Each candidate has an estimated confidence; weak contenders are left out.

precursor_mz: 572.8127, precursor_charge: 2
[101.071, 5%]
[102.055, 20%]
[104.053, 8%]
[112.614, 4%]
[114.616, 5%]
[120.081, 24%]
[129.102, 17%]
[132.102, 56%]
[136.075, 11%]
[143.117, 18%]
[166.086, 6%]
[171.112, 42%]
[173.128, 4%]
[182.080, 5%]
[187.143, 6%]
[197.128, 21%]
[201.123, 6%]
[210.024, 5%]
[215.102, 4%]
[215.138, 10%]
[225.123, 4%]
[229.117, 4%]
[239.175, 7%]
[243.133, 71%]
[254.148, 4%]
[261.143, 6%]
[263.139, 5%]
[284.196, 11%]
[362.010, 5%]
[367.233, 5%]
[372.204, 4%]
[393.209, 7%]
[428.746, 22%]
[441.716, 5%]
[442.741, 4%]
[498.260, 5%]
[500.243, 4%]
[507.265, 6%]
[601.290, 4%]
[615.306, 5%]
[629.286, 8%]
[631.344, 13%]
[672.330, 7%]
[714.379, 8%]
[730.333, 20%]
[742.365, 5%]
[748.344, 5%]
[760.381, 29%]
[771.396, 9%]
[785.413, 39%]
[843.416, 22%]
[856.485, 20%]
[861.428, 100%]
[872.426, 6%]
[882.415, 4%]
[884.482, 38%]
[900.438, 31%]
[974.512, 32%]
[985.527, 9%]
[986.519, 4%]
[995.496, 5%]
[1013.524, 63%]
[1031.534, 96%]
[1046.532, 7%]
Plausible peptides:
1. LGLTERDVEL, 0.99
Modified residues: none | Precursor error: -2.4 ppm | Explained intensity: 74% | Bond coverage: 8 of 9 | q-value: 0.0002 | Observed mass: 1143.611 Da
Interpreted peaks: 102.055 is imm. E; 132.102 is y1; 143.117 is a2; 171.112 is b2; 187.143 is int LT-CO; 197.128 is int LT-H2O; 201.123 is int VE-CO; 215.102 is int DV; 215.138 is int LT; 229.117 is int VE; 243.133 is y2-H2O; 261.143 is y2; 284.196 is b3; 367.233 is b4-H2O; 393.209 is b7++; 442.741 is b8++; 498.260 is b9-H2O++; 500.243 is int ERDV; 507.265 is b9++; 631.344 is y5; 742.365 is y6-H2O; 760.381 is y6; 785.413 is b7; 843.416 is y7-H2O; 856.485 is a8; 861.428 is y7; 884.482 is b8; 974.512 is y8; 985.527 is a9; 1013.524 is b9; 1031.534 is y9

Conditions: The sample under study is from Homo sapiens. The sample: material: prefrontal cortex, sarkosyl-insoluble filament extract; clinical group: FTLD-TDP type C; extract: sarkosyl-insoluble, chymotrypsin digest; fraction: 1. The digesting enzyme was chymotrypsin. MS instrument: Q Exactive Plus | fragmentation: HCD.